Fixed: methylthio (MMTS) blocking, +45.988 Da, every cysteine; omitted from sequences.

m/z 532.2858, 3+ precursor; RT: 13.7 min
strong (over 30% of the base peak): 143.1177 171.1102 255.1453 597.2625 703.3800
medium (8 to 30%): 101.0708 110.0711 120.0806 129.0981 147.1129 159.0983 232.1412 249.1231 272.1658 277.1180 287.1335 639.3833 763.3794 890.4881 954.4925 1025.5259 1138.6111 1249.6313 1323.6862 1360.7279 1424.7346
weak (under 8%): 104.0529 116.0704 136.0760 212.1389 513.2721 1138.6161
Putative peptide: AVTGQLANHPAM[+15.9949]QIK
Confidence: 0.99
Theoretical neutral mass: 1593.8297 Da
Precursor error: +3.7 ppm
Intensity explained: 61%
Backbone bonds with an ion: 7 of 14
Protein match: Vitellogenin (EOD39_12989, A0A662YPP2)
Ion assignments:
- imm(Q), 101.0708
- imm(M), 104.0529
- imm(H), 110.0711
- a2, 143.1177
- y1, 147.1129
- b2, 171.1102
- b3, 272.1658
- int. TGQ, 287.1335
- y9²⁺, 513.2721
- y6-CH4SO, 639.3833
- y6, 703.3800
- y8-CH4SO, 890.4881
- y8, 954.4925
- y9, 1025.5259
- y10, 1138.6111
- y11-NH3, 1249.6313
- y12, 1323.6862
- y13, 1424.7346

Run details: Sampled organism(s): Acipenser baerii. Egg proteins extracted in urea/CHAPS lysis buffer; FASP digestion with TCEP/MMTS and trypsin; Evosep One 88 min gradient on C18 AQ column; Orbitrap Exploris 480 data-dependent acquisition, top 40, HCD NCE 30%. Enzyme: trypsin. Mass spectrometer: Orbitrap Exploris 480.